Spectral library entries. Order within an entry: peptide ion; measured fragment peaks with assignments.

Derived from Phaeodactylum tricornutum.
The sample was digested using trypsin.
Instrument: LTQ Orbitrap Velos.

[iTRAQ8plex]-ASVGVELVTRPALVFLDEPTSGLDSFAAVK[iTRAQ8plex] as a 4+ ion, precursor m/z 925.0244
[171.113,4] "internal GL"
[181.097,3] "internal PT-H2O"
[199.108,3] "internal PT"
[201.183,3]
[219.194,7]
[221.195,5]
[250.120,3]
[268.130,4]
[305.207,3]
[323.219,7]
[325.149,4]
[373.173,3] "internal SGLD"
[376.187,5] "internal FLD"
[376.246,3] "b1"
[450.319,3]
[451.315,46] "y1"
[550.384,31] "y2"
[566.327,3]
[571.270,10] "internal PTSGLD"
[621.420,37] "y3"
[640.289,4]
[658.305,4]
[658.895,13] "b10²⁺"
[692.457,38] "y4"
[739.914,3] "y12-H2O²⁺"
[742.946,3] "b12²⁺"
[748.915,16] "y12²⁺"
[799.479,10] "b13²⁺"
[800.470,3]
[823.798,3]
[839.526,12] "y5"
[842.470,3]
[843.121,3]
[847.478,3] "b6"
[849.015,40] "b14²⁺"
[921.268,3]
[922.551,21] "b15²⁺"
[954.196,3]
[979.090,22] "b16²⁺"
[1036.606,33] "b17²⁺"
[1041.586,23] "y7"
[1087.122,4]
[1092.587,8]
[1100.649,5]
[1101.127,100] "b18²⁺"
[1154.678,4] "y8"
[1191.156,3] "y20²⁺"
[1191.673,4] "b20-NH3²⁺"
[1200.175,11] "b20²⁺"
[1211.693,6] "y9"
[1243.694,5] "b21²⁺"
[1263.173,3]
[1263.696,3] "b22-NH3²⁺"
[1272.205,10] "b22²⁺"
[1298.746,3]
[1328.751,5] "b23²⁺"
[1329.247,9] "b23²⁺ M+1"
[1386.260,3] "b24²⁺"
[1386.754,5] "b24²⁺ M+1"
[1399.765,3] "y11"
[1421.278,6] "b25-NH3²⁺"
[1430.273,4]
[1496.821,4] "y12"
[1497.845,3]
Match probability: 99%

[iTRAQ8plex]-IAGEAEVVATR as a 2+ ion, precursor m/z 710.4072
[102.055,6] "imm E"
[112.087,5] "imm R-NH3"
[136.075,5]
[139.086,9]
[141.094,12]
[143.100,10]
[145.108,13]
[147.109,14]
[149.116,9]
[157.097,7]
[158.091,12] "y1-NH3"
[159.104,13]
[161.110,14]
[162.094,5]
[163.098,6]
[163.110,6]
[173.092,5] "internal AT"
[175.119,56] "y1"
[187.072,8] "internal GE"
[201.087,13] "internal EA"
[201.184,34]
[203.183,24]
[205.190,16]
[219.194,13]
[221.194,13]
[223.201,5]
[258.108,12] "internal AGE"
[259.140,14] "y2-NH3"
[276.166,9] "y2"
[300.154,8] "internal AEV"
[304.224,14]
[305.208,22]
[329.145,7] "internal AGEA"
[330.176,9] "y3-NH3"
[347.203,16] "y3"
[387.151,7] "internal GEAE"
[390.298,12] "a1"
[418.292,52] "b1"
[440.178,6]
[446.271,14] "y4"
[458.187,19]
[486.215,5]
[489.330,14] "b2"
[545.341,31] "y5"
[557.256,14]
[674.385,10] "y6"
[675.392,12] "b4"
[685.326,7]
[745.418,29] "y7"
[812.338,5]
[874.472,8] "y8"
[875.472,29] "b6"
[931.483,39] "y9"
[974.536,8] "b7"
[1002.520,100] "y10"
[1012.505,7]
[1115.604,97]
[1201.621,7]
[1271.698,13]
[1273.699,12]
[1274.718,9]
[1275.720,11]
[1277.738,5]
[1279.696,5]
Match probability: 99%

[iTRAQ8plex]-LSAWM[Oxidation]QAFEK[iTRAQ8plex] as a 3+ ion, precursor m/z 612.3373
[101.071,15] "imm Q"
[110.071,8]
[130.065,38]
[136.075,16]
[141.097,6]
[141.100,6]
[157.134,7]
[158.081,10]
[159.092,45] "imm W"
[165.069,10]
[172.098,7]
[175.119,12]
[183.077,13]
[201.184,17]
[202.127,21]
[203.184,9]
[205.190,8]
[219.194,32]
[221.194,8]
[223.200,11]
[276.101,18] "internal M[Oxidation]Q"
[305.210,22] "cleaved tag"
[317.185,7]
[324.143,7]
[381.726,18]
[396.713,7]
[406.148,24]
[408.291,11]
[418.294,44] "b1"
[426.300,26]
[431.756,11]
[444.311,100]
[451.315,87] "y1"
[454.758,8] "y5-H2O²⁺"
[455.243,28]
[463.757,7]
[487.273,15]
[505.327,18] "b2"
[522.793,13]
[548.371,9] "a3"
[554.790,16]
[558.353,15] "b3-H2O"
[562.349,13] "y2-H2O"
[564.400,10]
[575.352,12]
[576.363,73] "b3"
[579.333,7]
[580.358,49] "y2"
[585.330,7]
[593.361,23]
[696.355,18]
[727.426,80] "y3"
[728.351,25]
[734.450,12] "a4"
[760.347,8]
[760.849,9]
[762.440,70] "b4"
[780.419,27]
[798.463,32] "y4"
[845.481,9] "b5-CH4SO"
[909.483,42] "b5"
[926.524,17] "y5"
[1037.549,8]
[1108.571,8] "b7"
Match probability: 99%

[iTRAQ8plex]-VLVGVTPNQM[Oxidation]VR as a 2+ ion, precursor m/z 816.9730
[139.086,7]
[141.099,10]
[143.102,9]
[145.106,13]
[147.109,11]
[149.117,6]
[157.097,7]
[158.092,4] "y1-NH3"
[159.104,7]
[160.087,6]
[161.111,11]
[163.111,7]
[175.119,24] "y1"
[201.184,23]
[203.183,12]
[205.190,7]
[212.102,7]
[219.193,15]
[221.193,6]
[223.201,5]
[257.161,5] "y2-NH3"
[271.184,7]
[274.188,10] "y2"
[300.166,5]
[304.228,12]
[305.209,22] "cleaved tag"
[340.161,13] "internal PNQ"
[376.283,21] "a1"
[403.272,5]
[404.278,100] "b1"
[423.200,10]
[468.258,5]
[489.369,9] "a2"
[517.362,44] "b2"
[582.294,4]
[588.436,5] "a3"
[616.429,12] "b3"
[673.452,11] "b4"
[679.350,12]
[696.375,20] "y6-CH4SO"
[742.451,4]
[744.522,5] "a5"
[753.397,4]
[772.519,8] "b5"
[780.396,5]
[784.971,7] "precursor-CH4SO²⁺"
[797.426,13] "y7-CH4SO"
[873.564,8] "b6"
[896.495,7] "y8-CH4SO"
[909.495,7]
[953.516,54] "y9-CH4SO"
[1017.509,6] "y9"
[1052.585,39] "y10-CH4SO"
[1121.645,5]
[1165.668,64] "y11-CH4SO"
[1175.657,7]
[1179.688,5]
[1220.715,5]
[1264.738,64]
[1350.757,7]
[1423.840,5]
[1424.830,6]
[1426.832,7]
[1429.828,4]
Match probability: 99%

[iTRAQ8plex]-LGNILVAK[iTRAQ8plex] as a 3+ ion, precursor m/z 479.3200
[143.118,2] "internal VA-CO"
[153.109,5]
[155.081,2]
[171.112,3] "internal VA"
[185.166,3] "internal LV-CO"
[201.184,3]
[212.103,2]
[213.161,4] "internal LV"
[219.194,6]
[221.194,3]
[232.142,2]
[261.680,3] "y2²⁺"
[288.203,4]
[295.183,8]
[305.208,5]
[311.214,6] "y3²⁺"
[323.222,4]
[324.223,6]
[329.213,3]
[337.727,12]
[345.224,7]
[351.224,2]
[351.725,36]
[359.169,2]
[385.758,2]
[408.267,33]
[418.292,5] "b1"
[451.315,40] "y1"
[457.803,6]
[458.305,8]
[475.314,4] "b2"
[500.602,2]
[508.341,4]
[521.351,7]
[522.352,100] "y2"
[529.345,6]
[537.281,2]
[574.330,7]
[574.841,2]
[579.064,2]
[579.318,2]
[589.358,63] "b3"
[598.385,4]
[600.317,11]
[616.379,12]
[620.419,4]
[621.421,76] "y3"
[633.340,8]
[636.588,4]
[640.842,8]
[641.089,7]
[647.437,19]
[649.400,3]
[674.449,5] "a4"
[689.428,5]
[701.442,4]
[702.442,87] "b4"
[703.311,2]
[721.317,5]
[734.505,16] "y4"
[788.496,8]
[814.529,3]
[815.527,53] "b5"
[914.594,5] "b6"
Match probability: 99%

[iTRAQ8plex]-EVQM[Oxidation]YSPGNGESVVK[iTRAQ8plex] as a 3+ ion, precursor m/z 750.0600
[136.076,31] "imm Y"
[143.101,6]
[145.109,8]
[147.109,9]
[157.097,8]
[158.081,7]
[159.104,9]
[160.089,8]
[161.110,14]
[162.095,11]
[201.184,14]
[203.183,9]
[219.194,18]
[221.195,9]
[223.200,7]
[249.129,6]
[269.125,22] "internal PGN"
[305.208,15]
[326.146,12] "internal PGNG"
[331.193,16]
[404.711,38]
[427.194,9]
[434.253,44] "b1"
[438.160,11]
[451.316,88] "y1"
[455.190,18] "internal PGNGE"
[497.761,6]
[507.183,6]
[524.210,8]
[525.188,8]
[529.756,10]
[533.319,34] "b2"
[542.220,7] "internal PGNGES"
[549.382,7]
[550.384,100] "y2"
[586.825,12] "y9-H2O²⁺"
[587.326,12] "y9-NH3²⁺"
[595.836,51] "y9²⁺"
[639.354,6] "y10²⁺"
[639.793,7]
[645.297,6]
[649.452,24] "y3"
[661.380,55] "b3"
[692.327,8]
[718.376,14]
[736.482,52] "y4"
[744.412,10] "b4-CH4SO"
[808.416,48] "b4"
[907.488,8]
[922.545,19] "y6"
[943.480,8] "a5"
[966.509,7]
[971.479,35] "b5"
[976.501,9]
[994.506,20] "b6-CH4SO"
[1030.507,7] "a6"
[1040.499,24] "b6-H2O"
[1058.508,79] "b6"
[1093.608,9] "y8"
[1173.636,6] "y9-NH3"
[1190.665,35] "y9"
[1192.552,19]
[1193.556,24]
[1326.617,7] "b9"
Match probability: 99%